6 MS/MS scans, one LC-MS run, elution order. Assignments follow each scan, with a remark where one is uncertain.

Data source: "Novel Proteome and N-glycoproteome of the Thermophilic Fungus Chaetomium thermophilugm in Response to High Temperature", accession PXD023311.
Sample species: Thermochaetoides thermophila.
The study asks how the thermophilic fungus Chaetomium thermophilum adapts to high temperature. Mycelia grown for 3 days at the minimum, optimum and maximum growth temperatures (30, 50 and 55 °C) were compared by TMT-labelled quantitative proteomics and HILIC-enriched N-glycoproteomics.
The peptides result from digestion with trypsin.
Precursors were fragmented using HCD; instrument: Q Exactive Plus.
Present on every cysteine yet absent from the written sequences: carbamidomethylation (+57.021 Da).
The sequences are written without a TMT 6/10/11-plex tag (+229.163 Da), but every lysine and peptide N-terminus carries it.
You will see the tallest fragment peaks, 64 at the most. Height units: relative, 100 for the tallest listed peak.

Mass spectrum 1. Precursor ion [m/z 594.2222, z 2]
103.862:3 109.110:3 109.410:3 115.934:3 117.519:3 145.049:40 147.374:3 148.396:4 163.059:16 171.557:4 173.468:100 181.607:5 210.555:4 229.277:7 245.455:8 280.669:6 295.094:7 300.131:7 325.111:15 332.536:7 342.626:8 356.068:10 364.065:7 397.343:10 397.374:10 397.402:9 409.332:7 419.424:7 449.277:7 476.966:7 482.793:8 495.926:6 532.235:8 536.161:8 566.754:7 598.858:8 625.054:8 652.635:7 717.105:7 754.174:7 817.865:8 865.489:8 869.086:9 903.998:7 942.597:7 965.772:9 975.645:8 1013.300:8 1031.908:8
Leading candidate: unknown
Observed mass: 1186.430 Da

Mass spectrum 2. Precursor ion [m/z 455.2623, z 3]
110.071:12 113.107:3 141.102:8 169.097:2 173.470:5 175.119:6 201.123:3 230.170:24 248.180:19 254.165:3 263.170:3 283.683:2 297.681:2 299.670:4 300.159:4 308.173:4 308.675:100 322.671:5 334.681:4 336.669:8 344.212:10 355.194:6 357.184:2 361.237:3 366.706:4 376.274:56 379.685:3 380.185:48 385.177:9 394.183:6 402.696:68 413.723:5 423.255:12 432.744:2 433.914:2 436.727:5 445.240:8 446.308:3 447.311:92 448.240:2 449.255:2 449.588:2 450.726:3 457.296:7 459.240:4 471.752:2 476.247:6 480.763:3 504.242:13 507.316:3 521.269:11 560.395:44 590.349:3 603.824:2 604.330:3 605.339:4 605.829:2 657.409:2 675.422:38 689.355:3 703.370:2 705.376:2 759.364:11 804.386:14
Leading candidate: CWIDIAK - 50%; else RCEELAK - 5%
More than one peptide fits the precursor and some of the fragments.
Observed mass: 1362.765 Da
Assigned peaks, assuming the first:
mz,ion
376.274,y1
447.311,y2
560.395,y3
675.422,y4
804.386,b4
657.409,y4-H2O
449.255,precursor-H2O³⁺
449.588,precursor-NH3³⁺
230.170,cleaved tag

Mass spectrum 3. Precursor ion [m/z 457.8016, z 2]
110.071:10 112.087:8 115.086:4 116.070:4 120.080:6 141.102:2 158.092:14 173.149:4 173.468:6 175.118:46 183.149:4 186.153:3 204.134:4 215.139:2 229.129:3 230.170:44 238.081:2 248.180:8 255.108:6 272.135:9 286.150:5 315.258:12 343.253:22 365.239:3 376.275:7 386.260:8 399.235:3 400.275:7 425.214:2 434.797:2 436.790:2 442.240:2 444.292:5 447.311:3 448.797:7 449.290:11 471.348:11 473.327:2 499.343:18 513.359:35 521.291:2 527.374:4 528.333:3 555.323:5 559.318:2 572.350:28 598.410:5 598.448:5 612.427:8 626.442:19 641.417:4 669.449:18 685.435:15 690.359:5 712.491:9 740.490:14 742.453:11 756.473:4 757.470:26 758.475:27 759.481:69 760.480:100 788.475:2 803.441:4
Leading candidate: LGVLGAR - 80%
Observed mass: 913.589 Da
Assigned peaks:
mz,ion
175.118,y1
572.350,y6
343.253,b1
400.275,b2
499.343,b3
612.427,b4
669.449,b5
740.490,b6
158.092,y1-NH3
229.129,y2-NH3
286.150,y3-NH3
399.235,y4-NH3
555.323,y6-NH3
315.258,a1
471.348,a3
712.491,a6
448.797,precursor-H2O²⁺
449.290,precursor-NH3²⁺
112.087,imm. R-NH3
230.170,cleaved tag

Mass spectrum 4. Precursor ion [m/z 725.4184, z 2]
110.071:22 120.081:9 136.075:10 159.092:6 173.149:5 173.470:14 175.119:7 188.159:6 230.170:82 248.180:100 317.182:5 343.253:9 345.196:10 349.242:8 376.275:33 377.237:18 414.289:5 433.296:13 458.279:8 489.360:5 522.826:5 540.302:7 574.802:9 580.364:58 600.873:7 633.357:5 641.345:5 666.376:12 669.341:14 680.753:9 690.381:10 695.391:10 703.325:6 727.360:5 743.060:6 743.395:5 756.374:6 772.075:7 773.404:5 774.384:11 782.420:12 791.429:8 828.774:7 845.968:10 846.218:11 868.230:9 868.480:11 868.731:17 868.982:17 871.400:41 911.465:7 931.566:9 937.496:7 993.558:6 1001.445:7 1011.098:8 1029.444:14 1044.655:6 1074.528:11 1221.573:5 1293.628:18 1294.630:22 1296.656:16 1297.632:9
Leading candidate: DIWETTVK - 45%
Observed mass: 1448.822 Da
Assigned peaks:
mz,ion
376.275,y1
345.196,b1
458.279,b2
773.404,b4
159.092,imm. W
230.170,cleaved tag

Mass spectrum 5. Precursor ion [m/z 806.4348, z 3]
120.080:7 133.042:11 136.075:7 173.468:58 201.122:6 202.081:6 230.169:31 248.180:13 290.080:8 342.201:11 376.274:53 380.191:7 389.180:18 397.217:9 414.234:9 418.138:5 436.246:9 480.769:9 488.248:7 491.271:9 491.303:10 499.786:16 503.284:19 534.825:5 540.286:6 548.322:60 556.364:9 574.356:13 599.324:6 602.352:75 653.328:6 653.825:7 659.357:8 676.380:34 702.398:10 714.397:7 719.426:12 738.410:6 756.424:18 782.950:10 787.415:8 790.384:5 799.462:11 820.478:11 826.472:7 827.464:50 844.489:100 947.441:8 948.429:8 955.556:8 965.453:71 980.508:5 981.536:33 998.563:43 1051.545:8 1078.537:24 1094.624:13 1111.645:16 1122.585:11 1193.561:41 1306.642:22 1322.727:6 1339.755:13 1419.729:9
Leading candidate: no peptide assigned
Observed mass: 2416.283 Da

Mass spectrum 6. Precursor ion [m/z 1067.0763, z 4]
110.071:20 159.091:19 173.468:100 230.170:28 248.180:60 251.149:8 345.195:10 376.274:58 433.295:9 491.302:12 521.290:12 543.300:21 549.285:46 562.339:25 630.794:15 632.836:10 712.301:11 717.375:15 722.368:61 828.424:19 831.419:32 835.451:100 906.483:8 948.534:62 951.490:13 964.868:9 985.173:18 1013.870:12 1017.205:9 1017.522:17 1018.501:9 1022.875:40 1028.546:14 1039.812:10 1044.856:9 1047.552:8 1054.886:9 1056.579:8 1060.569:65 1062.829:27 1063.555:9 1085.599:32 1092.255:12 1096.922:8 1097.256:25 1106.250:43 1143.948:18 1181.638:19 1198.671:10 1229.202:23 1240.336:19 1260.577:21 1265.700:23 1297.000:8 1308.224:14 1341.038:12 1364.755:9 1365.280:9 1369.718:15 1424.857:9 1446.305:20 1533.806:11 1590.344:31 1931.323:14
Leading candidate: unidentified
Observed mass: 4264.276 Da